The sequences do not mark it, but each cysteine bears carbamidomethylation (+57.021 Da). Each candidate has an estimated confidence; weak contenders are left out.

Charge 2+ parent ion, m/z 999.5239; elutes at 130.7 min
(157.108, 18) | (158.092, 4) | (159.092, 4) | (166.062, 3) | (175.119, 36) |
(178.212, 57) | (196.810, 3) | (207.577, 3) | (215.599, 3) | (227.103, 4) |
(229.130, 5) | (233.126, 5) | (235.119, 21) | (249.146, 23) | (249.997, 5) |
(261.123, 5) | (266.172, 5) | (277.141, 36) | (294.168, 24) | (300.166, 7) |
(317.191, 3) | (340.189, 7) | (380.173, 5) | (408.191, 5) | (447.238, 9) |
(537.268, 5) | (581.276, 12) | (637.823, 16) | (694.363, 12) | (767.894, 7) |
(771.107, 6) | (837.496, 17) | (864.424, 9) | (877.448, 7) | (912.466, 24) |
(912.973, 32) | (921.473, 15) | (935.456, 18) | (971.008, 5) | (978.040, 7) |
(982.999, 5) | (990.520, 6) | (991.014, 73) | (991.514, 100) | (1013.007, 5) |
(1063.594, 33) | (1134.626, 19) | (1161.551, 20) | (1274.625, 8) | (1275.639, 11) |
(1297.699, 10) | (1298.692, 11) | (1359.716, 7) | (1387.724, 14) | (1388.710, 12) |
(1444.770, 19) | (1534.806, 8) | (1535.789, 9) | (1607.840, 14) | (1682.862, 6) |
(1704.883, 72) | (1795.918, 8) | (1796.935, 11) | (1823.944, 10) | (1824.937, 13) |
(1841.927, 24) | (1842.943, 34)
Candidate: RHPYFYAPELLFFAAR, probability 0.99
Matched intensity: 82%
Bond coverage: 13 of 15
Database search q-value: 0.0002
Peaks accounted for: y1-H2O 157.108, y1-NH3 158.092, y1 175.119, int(PE) 227.103, y2-NH3 229.130, int(HP) 235.119, int(PY) 261.123, a2 266.172, b2-NH3 277.141, b2 294.168, y3-NH3 300.166, y3 317.191, int(PEL) 340.189, int(PYF) 408.191, y4-NH3 447.238, b4-NH3 537.268, b9^2+ 581.276, b10^2+ 637.823, b11^2+ 694.363, b12^2+ 767.894, y7 837.496, b6 864.424, b15^2+ 912.466, y15-NH3^2+ 912.973, y15^2+ 921.473, b7 935.456, p-H2O^2+ 990.520, p-NH3^2+ 991.014, p-NH3^2+ isotope 991.514, y9 1063.594, y10 1134.626, b9 1161.551, b10 1274.625, b10 isotope 1275.639, y11 1297.699, y11 isotope 1298.692, a11 1359.716, b11 1387.724, y12 1444.770, b12 1534.806, y13 1607.840, y14 1704.883, b15 1823.944, y15-NH3 1824.937, y15 1841.927, y15 isotope 1842.943

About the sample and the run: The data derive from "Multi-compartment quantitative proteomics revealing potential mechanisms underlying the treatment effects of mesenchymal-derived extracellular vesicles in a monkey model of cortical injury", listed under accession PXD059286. Organism(s): Macaca mulatta. Sample details: material: depleted plasma; health: cortical injury of primary motor cortex; time: 14 days after injury (before second infusion). Proteolytic enzyme: trypsin. MS2 spectra: HCD, acquired on Orbitrap Fusion Lumos.